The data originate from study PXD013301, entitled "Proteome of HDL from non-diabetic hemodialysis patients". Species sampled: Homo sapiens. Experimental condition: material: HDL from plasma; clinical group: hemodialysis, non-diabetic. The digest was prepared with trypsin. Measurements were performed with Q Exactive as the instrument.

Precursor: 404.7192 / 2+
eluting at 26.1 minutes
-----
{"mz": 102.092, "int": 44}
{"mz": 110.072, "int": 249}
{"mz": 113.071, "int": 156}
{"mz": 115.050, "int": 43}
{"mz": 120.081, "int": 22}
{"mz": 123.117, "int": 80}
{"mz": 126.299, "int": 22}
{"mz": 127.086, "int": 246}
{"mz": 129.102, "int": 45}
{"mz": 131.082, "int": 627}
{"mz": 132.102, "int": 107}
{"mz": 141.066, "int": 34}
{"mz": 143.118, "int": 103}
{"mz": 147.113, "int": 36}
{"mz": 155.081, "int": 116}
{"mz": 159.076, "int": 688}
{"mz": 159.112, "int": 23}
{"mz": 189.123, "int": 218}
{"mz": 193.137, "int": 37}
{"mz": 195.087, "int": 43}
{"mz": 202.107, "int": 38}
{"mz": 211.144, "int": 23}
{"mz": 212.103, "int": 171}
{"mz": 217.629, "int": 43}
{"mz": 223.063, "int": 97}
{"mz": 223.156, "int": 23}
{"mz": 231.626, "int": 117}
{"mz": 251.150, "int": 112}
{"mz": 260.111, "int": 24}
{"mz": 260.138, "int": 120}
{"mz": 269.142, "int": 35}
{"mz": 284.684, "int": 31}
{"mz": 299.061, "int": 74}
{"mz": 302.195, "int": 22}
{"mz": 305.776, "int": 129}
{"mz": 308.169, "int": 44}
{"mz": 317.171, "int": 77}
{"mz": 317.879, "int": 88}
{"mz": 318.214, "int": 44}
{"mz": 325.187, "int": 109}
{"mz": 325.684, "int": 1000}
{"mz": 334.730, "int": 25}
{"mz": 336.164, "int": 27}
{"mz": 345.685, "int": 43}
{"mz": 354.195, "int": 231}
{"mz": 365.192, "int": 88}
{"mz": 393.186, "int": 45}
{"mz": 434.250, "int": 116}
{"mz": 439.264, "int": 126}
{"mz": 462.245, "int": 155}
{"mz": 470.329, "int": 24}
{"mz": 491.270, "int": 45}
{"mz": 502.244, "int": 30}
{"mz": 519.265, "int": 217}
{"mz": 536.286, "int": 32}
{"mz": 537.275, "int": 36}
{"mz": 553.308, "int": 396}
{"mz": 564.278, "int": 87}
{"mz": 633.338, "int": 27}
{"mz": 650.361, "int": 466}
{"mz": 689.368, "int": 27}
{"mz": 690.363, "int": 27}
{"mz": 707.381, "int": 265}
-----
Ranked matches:
1) TGPNLHGL (confidence 0.99)
Mods: none
Molecular formula: C35H57N11O11
Monoisotopic mass: 807.4239 Da
Mass error: -0.1 ppm
Explained intensity: 75%
Bond coverage: 6 of 7
Peptide ends: one end was not made by the enzyme
Residues whose order the peaks leave open: L5-H6
Assigned peaks:
ion	m/z
H immonium	110.07
internal GP-CO	127.09
a2	131.08
y1	132.10
b2-H2O	141.07
internal GP	155.08
b2	159.08
y2	189.12
internal HG	195.09
internal PN	212.10
internal LH-CO	223.16
internal LH	251.15
y3-H2O	308.17
y6-NH3++	317.17
internal PNL	325.19
y6++	325.68
y7-NH3++	345.69
y7++	354.20
internal NLH	365.19
y4	439.26
internal PNLH	462.25
internal PNLHG	519.27
y5-NH3	536.29
y5	553.31
y6-NH3	633.34
y6	650.36
y7	707.38